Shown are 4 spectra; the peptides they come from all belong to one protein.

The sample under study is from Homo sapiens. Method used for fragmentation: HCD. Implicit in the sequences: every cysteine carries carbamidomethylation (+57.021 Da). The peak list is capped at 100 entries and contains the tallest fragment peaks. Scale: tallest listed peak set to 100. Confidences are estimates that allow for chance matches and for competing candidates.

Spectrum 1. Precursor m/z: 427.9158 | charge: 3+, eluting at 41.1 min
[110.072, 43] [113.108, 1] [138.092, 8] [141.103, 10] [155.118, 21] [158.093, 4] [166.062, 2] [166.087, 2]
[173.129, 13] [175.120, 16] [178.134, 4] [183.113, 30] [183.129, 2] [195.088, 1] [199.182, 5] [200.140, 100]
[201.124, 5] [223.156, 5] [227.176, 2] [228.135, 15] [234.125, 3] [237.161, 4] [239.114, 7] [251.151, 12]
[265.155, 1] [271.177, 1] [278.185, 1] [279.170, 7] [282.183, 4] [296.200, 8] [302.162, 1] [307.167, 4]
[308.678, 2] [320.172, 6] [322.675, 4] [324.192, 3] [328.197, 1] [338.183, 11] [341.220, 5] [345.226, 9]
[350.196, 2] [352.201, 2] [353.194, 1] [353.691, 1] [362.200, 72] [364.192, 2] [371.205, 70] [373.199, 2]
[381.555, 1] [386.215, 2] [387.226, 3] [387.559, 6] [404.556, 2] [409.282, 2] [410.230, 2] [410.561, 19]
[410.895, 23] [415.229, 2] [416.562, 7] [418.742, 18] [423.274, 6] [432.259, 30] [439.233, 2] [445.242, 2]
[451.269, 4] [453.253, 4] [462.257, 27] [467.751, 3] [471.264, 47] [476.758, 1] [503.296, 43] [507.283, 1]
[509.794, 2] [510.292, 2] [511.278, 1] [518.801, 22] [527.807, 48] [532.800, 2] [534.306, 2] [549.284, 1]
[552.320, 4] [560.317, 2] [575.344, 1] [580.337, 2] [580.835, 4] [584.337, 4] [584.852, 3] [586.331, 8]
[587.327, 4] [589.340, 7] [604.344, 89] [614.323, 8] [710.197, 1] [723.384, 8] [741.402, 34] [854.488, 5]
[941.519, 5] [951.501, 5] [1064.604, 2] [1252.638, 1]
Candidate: NLLSLHTASGLR
Match confidence: very high
Fragment matches:
200.140	a2
604.344	y6
362.200	y7-H2O^2
371.205	y7^2
527.807	y10^2
471.264	y9^2
110.072	imm. H
503.296	y5
741.402	y7
183.113	internal-LS-H2O
432.259	y4
462.257	y9-H2O^2
518.801	y10-H2O^2
418.742	y8-H2O^2
175.120	y1
228.135	b2
173.129	internal-LS-CO
251.151	internal-LH
338.183	internal-SLH
345.226	y3
586.331	y6-H2O
239.114	internal-HT
320.172	internal-SLH-H2O
341.220	b3
201.124	internal-LS
854.488	y8
199.182	internal-LL-CO
941.519	y9
223.156	internal-LH-CO
158.093	y1-NH3
451.269	internal-LSLH
324.192	b3-NH3
439.233	internal-SLHT
352.201	internal-LHT
415.229	y4-NH3
227.176	internal-LL
575.344	y11-H2O^2
271.177	y2-NH3
328.197	y3-NH3

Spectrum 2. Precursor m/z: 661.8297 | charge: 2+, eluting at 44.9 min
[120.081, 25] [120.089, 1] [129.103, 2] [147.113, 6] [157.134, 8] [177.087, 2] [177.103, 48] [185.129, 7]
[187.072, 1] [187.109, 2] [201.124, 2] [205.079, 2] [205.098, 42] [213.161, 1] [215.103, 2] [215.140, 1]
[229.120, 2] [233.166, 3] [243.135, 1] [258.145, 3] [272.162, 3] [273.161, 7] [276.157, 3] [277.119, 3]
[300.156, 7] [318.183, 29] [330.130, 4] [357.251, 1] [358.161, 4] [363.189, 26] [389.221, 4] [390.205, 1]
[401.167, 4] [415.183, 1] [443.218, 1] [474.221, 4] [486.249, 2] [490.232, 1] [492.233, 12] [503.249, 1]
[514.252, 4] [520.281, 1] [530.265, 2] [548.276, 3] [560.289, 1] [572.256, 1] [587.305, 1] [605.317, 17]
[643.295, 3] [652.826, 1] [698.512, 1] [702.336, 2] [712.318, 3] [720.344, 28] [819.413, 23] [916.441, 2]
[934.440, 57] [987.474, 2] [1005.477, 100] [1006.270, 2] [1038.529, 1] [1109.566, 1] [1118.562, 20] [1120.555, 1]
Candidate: GFIADVDLESEK
Match confidence: very high
Fragment matches:
1005.477	y9
934.440	y8
177.103	a2
205.098	b2
318.183	b3
720.344	y6
363.189	y3
120.081	imm. F
819.413	y7
1118.562	y10
605.317	y5
492.233	y4
157.134	internal-IA-CO
185.129	internal-IA
300.156	internal-IAD
147.113	y1
330.130	internal-DVD
474.221	y4-H2O
389.221	b4
358.161	internal-DLE
401.167	internal-ADVD
258.145	y2-H2O
276.157	y2
229.120	internal-DL
187.109	internal-DV-CO
201.124	internal-DL-CO
702.336	y6-H2O
129.103	y1-H2O
215.103	internal-DV
987.474	y9-H2O
187.072	internal-AD
443.218	internal-DVDL
587.305	y5-H2O
243.135	internal-LE
215.140	internal-LE-CO
652.826	precursor-H2O^2

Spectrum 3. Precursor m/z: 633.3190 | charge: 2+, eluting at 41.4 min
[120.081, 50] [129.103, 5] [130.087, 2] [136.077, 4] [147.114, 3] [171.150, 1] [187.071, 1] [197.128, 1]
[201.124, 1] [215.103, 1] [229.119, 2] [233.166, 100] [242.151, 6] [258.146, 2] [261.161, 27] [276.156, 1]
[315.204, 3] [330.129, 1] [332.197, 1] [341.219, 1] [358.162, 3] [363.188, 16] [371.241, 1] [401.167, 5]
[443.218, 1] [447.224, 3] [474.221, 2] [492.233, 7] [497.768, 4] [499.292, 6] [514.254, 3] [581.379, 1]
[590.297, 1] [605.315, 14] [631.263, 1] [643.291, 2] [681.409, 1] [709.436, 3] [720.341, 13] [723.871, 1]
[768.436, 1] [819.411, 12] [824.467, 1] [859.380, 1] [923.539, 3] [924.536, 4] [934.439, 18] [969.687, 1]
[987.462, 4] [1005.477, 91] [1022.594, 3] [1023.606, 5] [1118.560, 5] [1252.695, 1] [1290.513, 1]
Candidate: FIADVDLESEK
Match confidence: very high
Fragment matches:
233.166	a2
1005.477	y9
120.081	imm. F
261.161	b2
934.439	y8
363.188	y3
605.315	y5
720.341	y6
819.411	y7
492.233	y4
1118.560	y10
401.167	internal-ADVD
129.103	y1-H2O
987.462	y9-H2O
358.162	internal-DLE
447.224	b4
147.114	y1
258.146	y2-H2O
229.119	internal-DL
474.221	y4-H2O
130.087	y1-NH3
332.197	b3
330.129	internal-DVD
187.071	internal-AD
215.103	internal-DV
276.156	y2
443.218	internal-DVDL
201.124	internal-DL-CO

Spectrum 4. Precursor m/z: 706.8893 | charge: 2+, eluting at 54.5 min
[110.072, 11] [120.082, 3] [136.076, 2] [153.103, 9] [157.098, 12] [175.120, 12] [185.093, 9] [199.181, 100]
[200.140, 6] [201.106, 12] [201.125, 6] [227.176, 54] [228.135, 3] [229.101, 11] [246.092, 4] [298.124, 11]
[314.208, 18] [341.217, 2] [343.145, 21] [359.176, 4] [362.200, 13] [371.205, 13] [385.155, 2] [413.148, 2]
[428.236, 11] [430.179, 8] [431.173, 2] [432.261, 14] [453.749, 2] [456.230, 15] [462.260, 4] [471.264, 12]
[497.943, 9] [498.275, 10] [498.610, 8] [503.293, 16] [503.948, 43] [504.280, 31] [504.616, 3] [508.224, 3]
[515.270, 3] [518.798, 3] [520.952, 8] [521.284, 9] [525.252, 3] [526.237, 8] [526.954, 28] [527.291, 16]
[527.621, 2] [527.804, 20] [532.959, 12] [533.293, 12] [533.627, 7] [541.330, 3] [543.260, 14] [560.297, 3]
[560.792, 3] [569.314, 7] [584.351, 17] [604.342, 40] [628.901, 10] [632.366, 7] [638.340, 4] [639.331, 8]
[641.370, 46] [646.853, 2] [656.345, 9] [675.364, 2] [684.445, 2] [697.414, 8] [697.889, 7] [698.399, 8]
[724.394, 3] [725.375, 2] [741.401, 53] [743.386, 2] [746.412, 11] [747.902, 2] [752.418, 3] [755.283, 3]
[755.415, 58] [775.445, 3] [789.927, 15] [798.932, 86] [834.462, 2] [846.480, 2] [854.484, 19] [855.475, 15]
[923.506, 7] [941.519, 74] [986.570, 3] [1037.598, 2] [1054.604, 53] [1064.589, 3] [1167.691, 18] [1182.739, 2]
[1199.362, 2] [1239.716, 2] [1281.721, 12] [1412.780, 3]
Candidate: MNLLSLHTASGLR
Match confidence: very high
Fragment matches:
941.519	y9
1054.604	y10
741.401	y7
641.370	y12^2
604.342	y6
527.804	y10^2
854.484	y8
1167.691	y11
314.208	internal-LLS
584.351	y11^2
503.293	y5
432.261	y4
362.200	y7-H2O^2
371.205	y7^2
175.120	y1
1281.721	y12
471.264	y9^2
110.072	imm. H
697.889	precursor-H2O^2
923.506	y9-H2O
632.366	y12-H2O^2
462.260	y9-H2O^2
246.092	b2
359.176	b3
518.798	y10-H2O^2
1412.780	precursor
341.217	internal-NLL

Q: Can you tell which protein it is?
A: Sphingosine kinase 1 (SPHK1, Q9NYA1).

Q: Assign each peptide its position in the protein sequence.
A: MNLLSLHTASGLR (150-162), NLLSLHTASGLR (151-162), GFIADVDLESEK (172-183), FIADVDLESEK (173-183).

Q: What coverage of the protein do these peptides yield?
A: Of the 384 residues in the protein, the peptides cover 25, or 7%.